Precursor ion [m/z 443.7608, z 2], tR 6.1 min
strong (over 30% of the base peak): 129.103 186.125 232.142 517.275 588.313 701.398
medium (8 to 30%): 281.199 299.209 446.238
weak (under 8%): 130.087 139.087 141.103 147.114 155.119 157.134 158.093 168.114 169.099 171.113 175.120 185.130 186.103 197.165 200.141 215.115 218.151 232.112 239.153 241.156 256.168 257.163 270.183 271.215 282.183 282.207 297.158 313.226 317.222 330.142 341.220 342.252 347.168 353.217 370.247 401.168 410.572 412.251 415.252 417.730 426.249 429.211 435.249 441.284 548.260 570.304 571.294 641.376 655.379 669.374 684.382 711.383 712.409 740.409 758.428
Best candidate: GKLAAVDGR, 0.99
Formula: C37H67N13O12
Calculated monoisotopic mass: 885.5032 Da
Error: +4.3 ppm
Explained intensity: 74%
Cleavages seen: 8 of 8
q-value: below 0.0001
Protein: Single-stranded DNA-binding protein (DEACI_0417, A0A8S0W6F2)
Stretches of unproven order: none
Peaks accounted for: int. LA-CO (157.134); y(1)-NH3 (158.093); b(2)-H2O (168.114); b(2)-NH3 (169.099); int. AV (171.113); y(1) (175.120); int. LA (185.130); b(2) (186.125); y(2)-NH3 (215.115); y(2) (232.142); int. LAA (256.168); a(3) (271.215); b(3)-H2O (281.199); b(3)-NH3 (282.183); b(3) (299.209); int. KLA (313.226); y(3)-NH3 (330.142); a(4) (342.252); y(3) (347.168); b(4)-NH3 (353.217); b(4) (370.247); y(8) 2+ (415.252); y(4)-NH3 (429.211); parent-NH3 2+ (435.249); b(5) (441.284); y(4) (446.238); y(5) (517.275); y(6)-H2O (570.304); y(6) (588.313); b(7) (655.379); y(7) (701.398); b(8) (712.409)

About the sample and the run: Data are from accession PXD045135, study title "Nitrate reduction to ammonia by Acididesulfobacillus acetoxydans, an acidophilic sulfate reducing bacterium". The biological source of the sample is Acididesulfobacillus acetoxydans. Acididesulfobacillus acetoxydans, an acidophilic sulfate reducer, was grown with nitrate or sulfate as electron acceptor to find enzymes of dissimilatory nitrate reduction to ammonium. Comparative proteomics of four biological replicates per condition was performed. Digestion of the proteins employed trypsin. Mass spectrometer Orbitrap Exploris 480, fragmentation HCD.